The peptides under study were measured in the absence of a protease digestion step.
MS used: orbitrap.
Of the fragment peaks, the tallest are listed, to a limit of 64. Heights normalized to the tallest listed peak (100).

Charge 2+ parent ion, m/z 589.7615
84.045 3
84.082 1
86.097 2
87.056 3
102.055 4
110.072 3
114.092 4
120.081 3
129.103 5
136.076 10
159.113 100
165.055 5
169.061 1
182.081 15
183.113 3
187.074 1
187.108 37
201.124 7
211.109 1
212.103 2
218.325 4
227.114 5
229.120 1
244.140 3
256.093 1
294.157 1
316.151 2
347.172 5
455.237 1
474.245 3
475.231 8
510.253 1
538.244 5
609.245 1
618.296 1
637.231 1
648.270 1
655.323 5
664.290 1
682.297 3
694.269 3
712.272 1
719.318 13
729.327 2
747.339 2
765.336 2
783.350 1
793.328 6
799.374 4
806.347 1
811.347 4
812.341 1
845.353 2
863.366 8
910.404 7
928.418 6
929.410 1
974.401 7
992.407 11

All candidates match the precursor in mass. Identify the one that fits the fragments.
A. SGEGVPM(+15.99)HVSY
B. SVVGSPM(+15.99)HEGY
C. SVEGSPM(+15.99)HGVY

C
Matched b and y ions: 3 for A, 3 for B and 8 for C.

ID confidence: high, 99%
Ion assignments: 159.113 [a2+], 187.108 [b2+], 182.081 [y1+], 719.318 [y6+], 992.407 [y9+], 136.076 [immonium Y], 475.231 [y4+], 863.366 [y8+], 201.124 [internal-VE-CO], 974.401 [y9-H2O+], 928.418 [y9-CH4SO+], 655.323 [y6-CH4SO+], 538.244 [internal-PM(+15.99)HGV], 102.055 [immonium E], 799.374 [y8-CH4SO+], 110.072 [immonium H], 84.045 [immonium E-H2O], 845.353 [y8-H2O+], 316.151 [b3+], 229.120 [internal-VE], 211.109 [internal-VE-H2O], 294.157 [internal-HGV], 806.347 [y7+]